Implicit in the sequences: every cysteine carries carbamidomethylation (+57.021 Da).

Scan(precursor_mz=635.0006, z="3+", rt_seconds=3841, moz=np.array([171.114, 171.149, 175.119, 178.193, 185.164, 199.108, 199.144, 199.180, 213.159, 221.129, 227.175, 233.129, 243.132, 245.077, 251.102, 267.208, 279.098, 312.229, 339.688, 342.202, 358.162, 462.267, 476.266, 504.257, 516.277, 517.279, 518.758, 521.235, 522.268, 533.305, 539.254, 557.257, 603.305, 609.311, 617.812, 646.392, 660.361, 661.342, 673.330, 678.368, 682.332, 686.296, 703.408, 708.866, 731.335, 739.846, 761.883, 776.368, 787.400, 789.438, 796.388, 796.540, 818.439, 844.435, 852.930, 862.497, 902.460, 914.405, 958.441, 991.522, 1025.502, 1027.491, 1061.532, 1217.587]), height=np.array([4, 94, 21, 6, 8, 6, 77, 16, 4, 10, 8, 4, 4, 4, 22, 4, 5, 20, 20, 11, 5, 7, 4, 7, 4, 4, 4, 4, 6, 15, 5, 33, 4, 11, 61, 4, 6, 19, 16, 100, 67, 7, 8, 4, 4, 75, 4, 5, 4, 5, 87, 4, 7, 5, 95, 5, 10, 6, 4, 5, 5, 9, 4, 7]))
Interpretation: VVILDEPTSGVDPYSRR (prob. 99%)
Formula: C83H135N23O28
Monoisotopic mass: 1901.9847 Da
Error: -2.5 ppm
Matched intensity: 83%
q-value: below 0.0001
Organism: Homo sapiens
Precursor neutral mass: 1901.980 Da
Fragment assignments:
171.114  int PT-CO
171.149  a2
175.119  y1
185.164  int VI-CO
199.108  int PT
199.144  b2
199.180  int IL-CO
213.159  int VI
227.175  int IL
245.077  int DE
251.102  int YS
312.229  b3
339.688  y5^2+
342.202  int ILD
358.162  int LDE
504.257  int PYSR
518.758  y9^2+
557.257  int PTSGVD
617.812  y11^2+
660.361  y5-H2O
661.342  y5-NH3
673.330  y12-H2O^2+
678.368  y5
682.332  y12^2+
731.335  y13-NH3^2+
739.846  y13^2+
776.368  y6-NH3
796.388  y14^2+
852.930  y15^2+
902.460  y16^2+
1217.587  y11-NH3
Probably co-isolated: LEGLGSSEADQDGLASTVR [z=3] - b2 243.132, y4 462.267, y5 533.305, y6 646.392, y7 703.408, y8 818.439

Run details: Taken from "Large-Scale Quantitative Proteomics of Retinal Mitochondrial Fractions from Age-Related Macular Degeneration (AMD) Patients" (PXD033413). organism=Homo sapiens. Sample conditions: material: retinal pigment epithelium, organelle-enriched fraction; clinical group: early AMD (Minnesota Grading System stage 2). Protease: trypsin. Acquisition instrument: Orbitrap Fusion Lumos.